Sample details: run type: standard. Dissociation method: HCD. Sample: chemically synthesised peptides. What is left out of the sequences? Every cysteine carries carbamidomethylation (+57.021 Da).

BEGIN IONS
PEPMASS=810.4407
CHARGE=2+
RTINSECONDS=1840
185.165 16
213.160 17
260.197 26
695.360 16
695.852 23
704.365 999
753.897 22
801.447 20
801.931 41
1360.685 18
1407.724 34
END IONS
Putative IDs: {"IVPQNHSLLENDLK": "low"}
Neutral mass: 1618.867 Da
Annotated peaks:
m/z 260.197: y2+
m/z 1407.724: y12+
m/z 704.365: y12++
m/z 753.897: y13++
m/z 213.160: b2+
m/z 1360.685: b12+
m/z 695.360: y12-H2O++
m/z 695.852: y12-NH3++
m/z 185.165: a2+
m/z 801.931: parent-NH3++